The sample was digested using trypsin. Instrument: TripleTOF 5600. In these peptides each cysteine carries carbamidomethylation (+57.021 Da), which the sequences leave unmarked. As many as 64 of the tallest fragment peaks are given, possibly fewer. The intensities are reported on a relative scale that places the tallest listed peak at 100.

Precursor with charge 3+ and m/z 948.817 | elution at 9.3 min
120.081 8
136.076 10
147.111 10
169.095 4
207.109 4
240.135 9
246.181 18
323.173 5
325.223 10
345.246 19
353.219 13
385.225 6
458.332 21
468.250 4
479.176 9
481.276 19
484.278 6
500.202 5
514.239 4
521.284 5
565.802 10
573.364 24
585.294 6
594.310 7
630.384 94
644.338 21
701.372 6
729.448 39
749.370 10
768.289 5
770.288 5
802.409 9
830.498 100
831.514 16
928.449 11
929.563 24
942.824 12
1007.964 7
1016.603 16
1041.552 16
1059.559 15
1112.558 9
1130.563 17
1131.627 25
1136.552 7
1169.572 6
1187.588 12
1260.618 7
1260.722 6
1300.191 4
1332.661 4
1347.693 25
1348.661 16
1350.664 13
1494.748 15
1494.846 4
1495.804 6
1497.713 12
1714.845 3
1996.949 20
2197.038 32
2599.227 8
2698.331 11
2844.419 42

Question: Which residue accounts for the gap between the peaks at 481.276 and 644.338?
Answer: Taking the difference yields 163.062, in agreement with tyrosine (Y), residue mass 163.063.

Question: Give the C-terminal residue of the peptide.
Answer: K, lysine.

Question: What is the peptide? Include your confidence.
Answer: PAAIQYGTGSIAGYFSEDSVTVGDLVVK - 99%

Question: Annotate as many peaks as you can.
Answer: 120.081: immonium F, 136.076: immonium Y, 147.111: y1, 169.095: b2, 240.135: b3, 246.181: y2, 325.223: a4, 345.246: y3, 353.219: b4, 458.332: y4, 479.176: internal FSED, 481.276: b5, 573.364: y5, 630.384: y6, 644.338: b6, 701.372: b7, 729.448: y7, 802.409: b8, 830.498: y8, 928.449: b10-H2O, 929.563: y9, 942.824: precursor-H2O+++, 1016.603: y10, 1041.552: b11-H2O, 1059.559: b11, 1112.558: b12-H2O, 1130.563: b12, 1131.627: y11, 1169.572: b13-H2O, 1187.588: b13, 1332.661: b14-H2O, 1347.693: y13, 1350.664: b14, 1494.748: y14, 1497.713: b15, 1714.845: y16, 1996.949: b20-H2O, 2197.038: b22-H2O, 2599.227: b26, 2698.331: b27, 2844.419: precursor